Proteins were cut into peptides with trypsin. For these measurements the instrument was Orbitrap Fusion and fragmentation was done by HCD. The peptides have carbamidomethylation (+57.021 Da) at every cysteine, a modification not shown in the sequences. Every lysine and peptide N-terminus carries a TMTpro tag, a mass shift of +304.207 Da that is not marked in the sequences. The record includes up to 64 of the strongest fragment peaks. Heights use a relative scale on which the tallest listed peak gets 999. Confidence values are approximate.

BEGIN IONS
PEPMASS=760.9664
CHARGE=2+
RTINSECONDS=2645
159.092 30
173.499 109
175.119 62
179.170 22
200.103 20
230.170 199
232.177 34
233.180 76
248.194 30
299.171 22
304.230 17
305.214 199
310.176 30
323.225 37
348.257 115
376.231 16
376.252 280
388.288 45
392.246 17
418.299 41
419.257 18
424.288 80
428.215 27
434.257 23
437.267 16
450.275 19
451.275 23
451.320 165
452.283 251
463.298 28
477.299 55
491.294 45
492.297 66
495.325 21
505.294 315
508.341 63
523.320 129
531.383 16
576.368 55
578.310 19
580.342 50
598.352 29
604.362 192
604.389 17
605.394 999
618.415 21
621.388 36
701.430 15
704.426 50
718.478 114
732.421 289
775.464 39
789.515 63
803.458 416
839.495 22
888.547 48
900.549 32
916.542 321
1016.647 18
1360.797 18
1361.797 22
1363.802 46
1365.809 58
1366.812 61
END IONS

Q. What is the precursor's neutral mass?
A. 1519.918 Da, where the mass equals 2 times (m/z − 1.00728).

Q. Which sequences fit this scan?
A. AEVQALPGK
How sure: 99%

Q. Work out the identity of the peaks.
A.
451.32 y1
508.34 y2
605.39 y3
718.48 y4
789.52 y5
1016.65 y7
376.25 b1
505.29 b2
604.36 b3
732.42 b4
803.46 b5
916.54 b6
900.55 y6-NH3
348.26 a1
477.30 a2
576.37 a3
704.43 a4
775.46 a5
888.55 a6
200.10 int. QA
299.17 int. VQA
428.22 int. EVQA
305.21 intact tag